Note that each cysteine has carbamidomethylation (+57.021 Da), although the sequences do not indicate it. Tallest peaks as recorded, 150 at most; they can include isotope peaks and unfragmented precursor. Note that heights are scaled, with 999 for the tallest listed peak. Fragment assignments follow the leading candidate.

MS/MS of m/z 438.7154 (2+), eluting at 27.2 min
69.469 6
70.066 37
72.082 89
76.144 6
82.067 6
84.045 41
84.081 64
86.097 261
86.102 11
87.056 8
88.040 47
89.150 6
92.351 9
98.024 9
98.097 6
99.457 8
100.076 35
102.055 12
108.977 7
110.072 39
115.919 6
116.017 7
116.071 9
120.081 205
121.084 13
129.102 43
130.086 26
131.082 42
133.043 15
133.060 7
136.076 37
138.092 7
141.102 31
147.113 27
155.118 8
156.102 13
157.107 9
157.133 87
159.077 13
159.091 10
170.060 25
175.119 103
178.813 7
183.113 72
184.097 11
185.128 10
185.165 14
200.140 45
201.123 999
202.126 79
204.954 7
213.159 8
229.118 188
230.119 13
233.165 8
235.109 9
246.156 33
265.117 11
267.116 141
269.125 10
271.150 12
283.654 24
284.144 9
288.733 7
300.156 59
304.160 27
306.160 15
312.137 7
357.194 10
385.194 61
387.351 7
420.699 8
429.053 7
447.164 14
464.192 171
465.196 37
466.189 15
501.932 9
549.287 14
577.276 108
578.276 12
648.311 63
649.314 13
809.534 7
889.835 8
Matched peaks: {"175.119": "y1", "304.160": "y2", "464.192": "y3", "577.276": "y4", "648.311": "y5", "229.118": "b2", "300.156": "b3", "157.107": "y1-H2O", "447.164": "y3-NH3", "88.040": "a1", "201.123": "a2", "157.133": "int. LA-CO", "185.128": "int. LA", "84.045": "Imm-E-H2O", "86.097": "Imm-L/I", "102.055": "Imm-E", "133.043": "Imm-C(cam)", "202.126": "a2 iso1", "230.119": "b2 iso1", "465.196": "y3 iso1", "578.276": "y4 iso1", "649.314": "y5 iso1"}
Putative IDs:
  DLALCER (prob. 0.99)
Mods: only the fixed ones
Calculated mass: 875.4171 Da
Explained intensity: 62%
Cleavages seen: 5 of 6
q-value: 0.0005
Source protein: Pantothenate synthetase (panC, A0A7G1HL76)

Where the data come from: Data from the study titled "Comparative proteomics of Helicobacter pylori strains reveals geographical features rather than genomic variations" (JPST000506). Recorded for this sample: organism: Helicobacter pylori. Proteins were proteolysed with trypsin.